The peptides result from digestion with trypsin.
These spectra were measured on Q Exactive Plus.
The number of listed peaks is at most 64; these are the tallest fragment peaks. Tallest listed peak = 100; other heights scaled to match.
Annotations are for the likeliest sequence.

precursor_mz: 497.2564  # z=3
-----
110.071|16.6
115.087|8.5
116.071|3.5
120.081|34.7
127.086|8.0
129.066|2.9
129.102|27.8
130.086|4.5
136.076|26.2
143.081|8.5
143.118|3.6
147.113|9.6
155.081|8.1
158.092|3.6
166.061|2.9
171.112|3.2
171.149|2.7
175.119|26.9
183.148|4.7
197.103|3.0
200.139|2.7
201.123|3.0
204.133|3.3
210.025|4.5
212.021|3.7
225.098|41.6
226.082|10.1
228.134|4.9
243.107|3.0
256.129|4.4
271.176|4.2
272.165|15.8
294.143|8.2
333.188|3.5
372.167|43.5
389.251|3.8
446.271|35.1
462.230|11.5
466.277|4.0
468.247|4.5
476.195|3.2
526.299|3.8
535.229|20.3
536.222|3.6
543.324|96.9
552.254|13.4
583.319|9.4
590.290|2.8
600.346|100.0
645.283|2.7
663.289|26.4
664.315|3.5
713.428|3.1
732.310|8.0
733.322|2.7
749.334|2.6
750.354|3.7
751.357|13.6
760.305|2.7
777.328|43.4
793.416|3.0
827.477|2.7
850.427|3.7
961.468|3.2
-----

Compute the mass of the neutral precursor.
The value is 1488.747 Da, the product of (m/z − 1.00728) and 3.

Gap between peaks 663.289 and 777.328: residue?
A difference of 114.039 is observed; it matches asparagine (N), residue mass 114.043.

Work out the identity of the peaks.
175.119	y1 +R
389.251	y3 +TI
446.271	y4 +G
543.324	y5 +P
272.165	y5^2+
600.346	y6 +G
713.428	y7 +L
827.477	y8 +N
468.247	y12^3+
225.098	b2 +SH
372.167	b3 +F
535.229	b4 +Y
663.289	b5 +Q
777.328	b6 +N
158.092	y1-NH3
271.176	y2-NH3
526.299	y5-NH3
583.319	y6-NH3
645.283	b5-H2O
760.305	b6-NH3
197.103	a2
749.334	a6
127.086	internal GP-CO
143.118	internal LG-CO
155.081	internal GP
171.112	internal LG
200.139	internal NL-CO
228.134	internal NL
243.107	internal QN
256.129	internal PGT
110.071	imm(H)
120.081	imm(F)
136.076	imm(Y)

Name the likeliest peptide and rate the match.
SHFYQNLGPGTIR
How sure: almost certain, 99%
Close rivals: -